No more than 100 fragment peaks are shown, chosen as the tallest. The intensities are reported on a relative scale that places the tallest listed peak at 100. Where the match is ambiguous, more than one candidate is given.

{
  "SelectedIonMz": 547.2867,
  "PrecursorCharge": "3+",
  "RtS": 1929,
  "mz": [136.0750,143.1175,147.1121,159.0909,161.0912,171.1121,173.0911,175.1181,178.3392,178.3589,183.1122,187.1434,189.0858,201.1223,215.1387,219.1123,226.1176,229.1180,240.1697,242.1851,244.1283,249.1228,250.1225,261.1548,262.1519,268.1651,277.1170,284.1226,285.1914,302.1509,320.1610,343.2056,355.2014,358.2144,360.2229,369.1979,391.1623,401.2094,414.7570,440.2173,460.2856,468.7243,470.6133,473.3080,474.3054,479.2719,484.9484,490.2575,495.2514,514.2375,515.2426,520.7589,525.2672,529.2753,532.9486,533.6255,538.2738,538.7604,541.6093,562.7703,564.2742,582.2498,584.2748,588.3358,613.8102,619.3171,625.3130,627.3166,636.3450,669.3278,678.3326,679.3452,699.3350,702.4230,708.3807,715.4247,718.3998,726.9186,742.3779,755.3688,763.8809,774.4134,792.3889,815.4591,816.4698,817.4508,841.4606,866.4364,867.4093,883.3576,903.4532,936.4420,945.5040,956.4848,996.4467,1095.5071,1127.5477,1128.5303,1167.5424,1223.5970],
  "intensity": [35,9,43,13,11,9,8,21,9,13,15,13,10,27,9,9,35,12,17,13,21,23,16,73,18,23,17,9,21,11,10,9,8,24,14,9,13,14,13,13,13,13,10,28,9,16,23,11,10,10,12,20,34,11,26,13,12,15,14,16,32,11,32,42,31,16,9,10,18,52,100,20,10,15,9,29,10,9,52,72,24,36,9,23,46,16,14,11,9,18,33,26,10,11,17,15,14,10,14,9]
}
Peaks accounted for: {"147.11": "y1 +K", "261.15": "y2 +N", "360.22": "y3 +V", "473.31": "y4 +L", "588.34": "y5 +D", "774.41": "y6 +W", "903.45": "y7 +E", "520.76": "y8++ +H", "1127.55": "y9 +S", "564.27": "y9++", "613.81": "y10++ +V", "678.33": "y11++ +E", "763.88": "y12++ +K[+43.0058]", "285.19": "b2 +IK[+43.0058]", "369.20": "b6++", "866.44": "b7 +E", "1167.54": "b9 +WD", "584.27": "b9++", "244.13": "y2-NH3", "669.33": "y11-H2O++", "755.37": "y12-NH3++", "268.17": "b2-NH3", "541.61": "parent-NH3+++", "159.09": "immonium W"}
Leading candidate: IK[+43.0058]EVSHEWDLVNK
Confidence: 80%
Alternative assignments: [+43.0058]-IKEVSHEWDLVNK [10%]
Measured neutral mass: 1638.838 Da

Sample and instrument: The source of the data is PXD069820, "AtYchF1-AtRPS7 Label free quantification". Sample from Arabidopsis thaliana. Sample details: material: whole seedlings; time: 11 days old. Digestion: trypsin. Instrument: Orbitrap Fusion Lumos (fragmentation by HCD).